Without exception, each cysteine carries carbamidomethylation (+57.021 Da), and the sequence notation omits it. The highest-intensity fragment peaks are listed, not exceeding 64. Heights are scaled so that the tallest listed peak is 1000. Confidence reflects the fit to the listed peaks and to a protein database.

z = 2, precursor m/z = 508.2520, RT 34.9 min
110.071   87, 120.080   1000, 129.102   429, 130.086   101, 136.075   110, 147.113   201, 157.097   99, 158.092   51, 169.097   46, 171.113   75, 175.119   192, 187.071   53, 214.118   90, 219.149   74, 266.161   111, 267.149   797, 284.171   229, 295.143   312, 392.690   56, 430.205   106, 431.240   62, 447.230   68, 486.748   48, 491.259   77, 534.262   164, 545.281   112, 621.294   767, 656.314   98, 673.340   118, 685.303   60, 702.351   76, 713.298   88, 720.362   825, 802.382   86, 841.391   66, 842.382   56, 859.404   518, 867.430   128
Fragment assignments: 147.113 y1+ | 284.171 y2+ | 431.240 y3+ | 545.281 y4+ | 673.340 y5+ | 802.382 y6+ | 859.404 y7+ | 430.205 y7++ | 157.097 b1+ | 214.118 b2+ | 130.086 y1-NH3+ | 266.161 y2-H2O+ | 656.314 y5-NH3+ | 392.690 y6-H2O++ | 841.391 y7-H2O+ | 842.382 y7-NH3+ | 129.102 a1+ | 187.071 int(GE) | 110.071 imm(H) | 120.080 imm(F)
Top candidate: [+43.0058]-LGEQNFHK
Confidence in the match: 99%
Molecular formula: C44H66N14O14 | Bonds covered: 7 of 7 | Protein: Collagen alpha-2(VI) chain (COL6A2, P12110) | Position in protein: 844-851 | Order taken from the database: none

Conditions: Sample origin: Homo sapiens. The digestion used trypsin. Fragmentation mode: HCD.